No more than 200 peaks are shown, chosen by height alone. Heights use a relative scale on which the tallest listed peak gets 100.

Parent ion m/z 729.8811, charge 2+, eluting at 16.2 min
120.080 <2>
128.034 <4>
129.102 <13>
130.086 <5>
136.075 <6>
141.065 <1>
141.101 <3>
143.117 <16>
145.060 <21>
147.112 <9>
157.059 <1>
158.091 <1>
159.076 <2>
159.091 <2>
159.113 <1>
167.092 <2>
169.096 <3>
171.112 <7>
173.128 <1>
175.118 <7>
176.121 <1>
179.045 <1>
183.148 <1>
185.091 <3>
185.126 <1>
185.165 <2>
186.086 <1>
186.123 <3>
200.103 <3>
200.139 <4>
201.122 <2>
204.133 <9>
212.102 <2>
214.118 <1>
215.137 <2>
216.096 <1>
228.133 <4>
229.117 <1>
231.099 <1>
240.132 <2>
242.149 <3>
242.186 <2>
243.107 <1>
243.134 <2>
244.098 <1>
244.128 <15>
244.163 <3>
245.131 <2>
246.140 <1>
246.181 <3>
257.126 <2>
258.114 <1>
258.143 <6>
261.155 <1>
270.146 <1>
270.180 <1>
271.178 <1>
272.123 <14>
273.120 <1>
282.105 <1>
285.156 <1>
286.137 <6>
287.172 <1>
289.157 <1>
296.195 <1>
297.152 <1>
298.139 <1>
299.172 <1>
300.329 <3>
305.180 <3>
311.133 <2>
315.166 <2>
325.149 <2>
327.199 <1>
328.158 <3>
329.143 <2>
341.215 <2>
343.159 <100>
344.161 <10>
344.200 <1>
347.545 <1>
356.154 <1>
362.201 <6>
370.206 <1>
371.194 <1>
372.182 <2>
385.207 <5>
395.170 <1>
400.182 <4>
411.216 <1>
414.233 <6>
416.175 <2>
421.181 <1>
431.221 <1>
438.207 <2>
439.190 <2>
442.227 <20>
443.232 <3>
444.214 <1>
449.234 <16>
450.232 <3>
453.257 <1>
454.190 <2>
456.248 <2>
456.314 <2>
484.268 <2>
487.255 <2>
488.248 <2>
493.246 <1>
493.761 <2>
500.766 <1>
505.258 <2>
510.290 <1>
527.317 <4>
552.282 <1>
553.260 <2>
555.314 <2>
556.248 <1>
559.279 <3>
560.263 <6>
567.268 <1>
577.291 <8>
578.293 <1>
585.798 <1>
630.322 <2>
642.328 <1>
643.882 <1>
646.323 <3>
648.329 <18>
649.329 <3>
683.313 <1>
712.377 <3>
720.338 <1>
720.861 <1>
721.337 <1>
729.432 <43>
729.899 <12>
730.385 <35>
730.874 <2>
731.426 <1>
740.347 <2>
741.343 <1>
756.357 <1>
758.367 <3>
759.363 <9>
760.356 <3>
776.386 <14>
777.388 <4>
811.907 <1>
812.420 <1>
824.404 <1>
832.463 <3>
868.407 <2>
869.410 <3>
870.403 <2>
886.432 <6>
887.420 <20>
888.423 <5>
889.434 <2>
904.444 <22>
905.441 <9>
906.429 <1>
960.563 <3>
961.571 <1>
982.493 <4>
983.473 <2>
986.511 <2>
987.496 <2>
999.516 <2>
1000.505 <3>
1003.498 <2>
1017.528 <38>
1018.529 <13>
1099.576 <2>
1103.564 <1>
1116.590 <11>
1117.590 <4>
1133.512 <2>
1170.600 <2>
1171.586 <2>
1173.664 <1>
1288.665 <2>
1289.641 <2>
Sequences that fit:
* [Carbamidomethyl]-GLDVIQQAQSGTGK, 0.40
* GLD[Carbamidomethyl]VIQQAQSGTGK, 0.35
The doubt is over which residue is modified.
Interpreted peaks (top candidate):
147.112	y(1)
204.133	y(2)
305.180	y(3)
362.201	y(4)
449.234	y(5)
577.291	y(6)
648.329	y(7)
776.386	y(8)
904.444	y(9)
1017.528	y(10)
1116.590	y(11)
228.133	b(2)
343.159	b(3)
442.227	b(4)
555.314	b(5)
129.102	y(1)-H2O
130.086	y(1)-NH3
186.123	y(2)-H2O
287.172	y(3)-H2O
431.221	y(5)-H2O
559.279	y(6)-H2O
560.263	y(6)-NH3
630.322	y(7)-H2O
759.363	y(8)-NH3
886.432	y(9)-H2O
887.420	y(9)-NH3
444.214	y(9)-NH3++
999.516	y(10)-H2O
1000.505	y(10)-NH3
1099.576	y(11)-NH3
325.149	b(3)-H2O
200.139	a(2)
315.166	a(3)
414.233	a(4)
527.317	a(5)
141.065	GT-H2O internal
145.060	SG internal
159.076	GT internal
200.103	QA internal
201.122	LD-CO internal
216.096	QS internal
229.117	LD internal
242.149	IQ internal
273.120	QSG internal
328.158	QQA internal
341.215	VIQ internal
370.206	IQQ internal
344.161	b(3) isotope
443.232	b(4) isotope
578.293	y(6) isotope
649.329	y(7) isotope
777.388	y(8) isotope
888.423	y(9)-NH3 isotope
889.434	y(9)-NH3 2nd isotope
905.441	y(9) isotope
1018.529	y(10) isotope
1117.590	y(11) isotope

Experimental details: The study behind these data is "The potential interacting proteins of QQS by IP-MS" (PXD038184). The sample analysed here came from Arabidopsis thaliana. Sample conditions: material: anthers; time: flower stage 12-15; extract: immunoprecipitate. The digest was prepared with trypsin. The spectra come from LTQ, and fragmentation was by HCD.